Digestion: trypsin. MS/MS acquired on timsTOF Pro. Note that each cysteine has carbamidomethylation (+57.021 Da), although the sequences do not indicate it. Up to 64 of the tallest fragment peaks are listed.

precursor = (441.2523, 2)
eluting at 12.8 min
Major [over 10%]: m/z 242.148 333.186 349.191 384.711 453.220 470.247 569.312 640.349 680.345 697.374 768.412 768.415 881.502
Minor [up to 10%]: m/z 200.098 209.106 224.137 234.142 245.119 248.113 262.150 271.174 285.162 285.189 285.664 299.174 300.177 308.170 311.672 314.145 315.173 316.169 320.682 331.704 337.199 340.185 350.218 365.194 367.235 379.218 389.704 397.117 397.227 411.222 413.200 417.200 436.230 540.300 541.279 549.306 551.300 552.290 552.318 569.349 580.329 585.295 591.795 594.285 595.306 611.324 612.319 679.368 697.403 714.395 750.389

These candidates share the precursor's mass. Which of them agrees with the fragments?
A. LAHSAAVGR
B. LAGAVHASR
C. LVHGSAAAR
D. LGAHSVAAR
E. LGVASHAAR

B (LAGAVHASR).

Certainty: very high, 99%
Identified fragments: {"262.150": "y2+", "333.186": "y3+", "470.247": "y4+", "569.312": "y5+", "285.162": "y5++", "640.349": "y6+", "320.682": "y6++", "697.374": "y7+", "349.191": "y7++", "768.412": "y8+", "384.711": "y8++", "242.148": "b3+", "549.306": "b6+", "315.173": "y3-H2O+", "453.220": "y4-NH3+", "551.300": "y5-H2O+", "552.290": "y5-NH3+", "311.672": "y6-H2O++", "679.368": "y7-H2O+", "680.345": "y7-NH3+", "340.185": "y7-H2O++", "750.389": "y8-H2O+", "224.137": "b3-H2O+", "299.174": "int(AGAV)", "308.170": "int(AVH)", "365.194": "int(GAVH)"}